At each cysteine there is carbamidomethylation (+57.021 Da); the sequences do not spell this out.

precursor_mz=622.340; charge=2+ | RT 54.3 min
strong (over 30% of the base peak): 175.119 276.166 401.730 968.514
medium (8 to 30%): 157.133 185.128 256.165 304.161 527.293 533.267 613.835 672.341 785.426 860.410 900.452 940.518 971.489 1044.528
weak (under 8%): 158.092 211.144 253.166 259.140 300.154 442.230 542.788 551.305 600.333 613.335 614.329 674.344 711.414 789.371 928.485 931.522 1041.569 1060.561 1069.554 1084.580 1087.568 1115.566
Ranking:
1. AALADLRQETR	0.99
Formula: C51H90N18O18; Calculated mass: 1242.6680 Da; Matched intensity: 83%; Cleavages seen: 6 of 10; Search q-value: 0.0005; Protein's organism: Ruegeria pomeroyi
Peak assignments: AL-CO internal 157.133; y(1)-NH3 158.092; y(1) 175.119; AL internal 185.128; b(3) 256.165; y(2)-NH3 259.140; y(2) 276.166; LAD internal 300.154; y(6)^2+ 401.730; b(5) 442.230; LRQE internal 527.293; y(4) 533.267; y(9)-NH3^2+ 542.788; y(9)^2+ 551.305; parent-H2O^2+ 613.335; parent-H2O^2+ isotope 613.835; y(5)-NH3 672.341; b(7) 711.414; y(6)-NH3 785.426; y(7)-NH3 900.452; a(9) 940.518; b(9) 968.514; y(8)-NH3 971.489; a(10) 1041.569; b(10) 1069.554; y(9)-NH3 1084.580

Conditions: Species in the dataset: Alteromonas macleodii and Ruegeria pomeroyi DSS-3. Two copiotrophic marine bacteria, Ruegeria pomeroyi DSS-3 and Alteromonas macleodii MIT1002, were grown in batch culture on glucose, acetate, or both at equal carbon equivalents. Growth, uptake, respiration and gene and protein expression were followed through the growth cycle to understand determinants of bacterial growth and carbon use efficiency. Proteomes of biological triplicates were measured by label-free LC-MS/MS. Sample conditions: strain: DSS-3; material: cells; medium: acetate. Digestion enzyme: trypsin. The measurements were made on Orbitrap Fusion.